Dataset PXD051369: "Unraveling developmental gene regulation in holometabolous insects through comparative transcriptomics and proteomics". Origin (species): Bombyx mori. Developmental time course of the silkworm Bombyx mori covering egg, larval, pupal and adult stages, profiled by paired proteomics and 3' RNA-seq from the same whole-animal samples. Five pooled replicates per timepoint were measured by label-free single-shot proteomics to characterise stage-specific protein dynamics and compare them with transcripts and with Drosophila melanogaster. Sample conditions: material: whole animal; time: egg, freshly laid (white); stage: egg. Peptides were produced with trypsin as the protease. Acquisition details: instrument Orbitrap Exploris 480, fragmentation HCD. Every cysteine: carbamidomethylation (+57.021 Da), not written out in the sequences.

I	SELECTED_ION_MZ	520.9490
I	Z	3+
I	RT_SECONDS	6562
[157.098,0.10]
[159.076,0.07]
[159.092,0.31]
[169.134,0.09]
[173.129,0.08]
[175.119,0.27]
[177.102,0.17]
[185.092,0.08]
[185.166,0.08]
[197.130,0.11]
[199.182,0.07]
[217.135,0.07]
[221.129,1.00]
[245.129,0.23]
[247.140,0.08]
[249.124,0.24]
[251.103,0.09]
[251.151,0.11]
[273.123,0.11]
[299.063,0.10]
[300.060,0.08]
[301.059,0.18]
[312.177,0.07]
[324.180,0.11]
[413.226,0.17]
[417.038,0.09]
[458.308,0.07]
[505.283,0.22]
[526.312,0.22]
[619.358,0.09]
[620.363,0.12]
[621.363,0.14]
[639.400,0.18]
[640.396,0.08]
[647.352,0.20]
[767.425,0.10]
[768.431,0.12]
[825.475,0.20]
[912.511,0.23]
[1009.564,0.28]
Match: TFVGFPSWLLTHR
Estimated confidence: almost certain, 99%
Mods: none
Monoisotopic mass: 1559.8249 Da
Matched intensity: 61%
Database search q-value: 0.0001
Source protein: Neprilysin-4-like (A0A8R2AQJ1)
Protein positions: 478-490
Protein's organism: Bombyx mori
Stretches of unproven order: T1-F2, V3-F5
Labelled peaks: 221.129 a2, 159.092 imm W, 1009.564 y8, 175.119 y1, 249.124 b2, 245.129 internal-FP, 912.511 y7, 526.312 y4, 505.283 y8^2+, 825.475 y6, 639.400 y5, 413.226 y3, 157.098 internal-VG, 185.092 internal-PS, 217.135 internal-FP-CO, 312.177 y2